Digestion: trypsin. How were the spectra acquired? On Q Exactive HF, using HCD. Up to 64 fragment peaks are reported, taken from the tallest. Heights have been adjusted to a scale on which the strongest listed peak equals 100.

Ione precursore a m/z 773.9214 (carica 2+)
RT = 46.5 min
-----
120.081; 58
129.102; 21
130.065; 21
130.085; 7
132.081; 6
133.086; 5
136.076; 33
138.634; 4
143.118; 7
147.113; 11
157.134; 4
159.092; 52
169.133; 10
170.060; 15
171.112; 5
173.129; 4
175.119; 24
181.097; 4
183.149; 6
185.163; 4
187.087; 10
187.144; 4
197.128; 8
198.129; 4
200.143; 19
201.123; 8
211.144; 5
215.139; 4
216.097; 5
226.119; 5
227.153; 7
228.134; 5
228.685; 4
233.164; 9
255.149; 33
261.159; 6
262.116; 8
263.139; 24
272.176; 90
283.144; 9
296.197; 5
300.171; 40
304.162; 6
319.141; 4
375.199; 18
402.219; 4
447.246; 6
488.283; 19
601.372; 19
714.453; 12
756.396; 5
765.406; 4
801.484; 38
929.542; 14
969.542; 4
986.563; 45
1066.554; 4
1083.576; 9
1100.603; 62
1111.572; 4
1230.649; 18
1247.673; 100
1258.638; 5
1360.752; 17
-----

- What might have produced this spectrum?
  1. WLFNGQSLLLAER - confident, 99%

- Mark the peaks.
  {"120.081": "immonium F", "159.092": "immonium W", "173.129": "internal SL-CO", "175.119": "y1", "201.123": "internal SL", "216.097": "internal QS", "233.164": "internal LF-CO", "261.159": "internal LF", "272.176": "a2", "300.171": "b2", "304.162": "y2", "319.141": "internal FNG", "375.199": "y3", "488.283": "y4", "601.372": "y5", "714.453": "y6", "765.406": "precursor-NH3++", "801.484": "y7", "929.542": "y8", "969.542": "y9-NH3", "986.563": "y9", "1083.576": "y10-NH3", "1100.603": "y10", "1230.649": "y11-NH3", "1247.673": "y11", "1360.752": "y12"}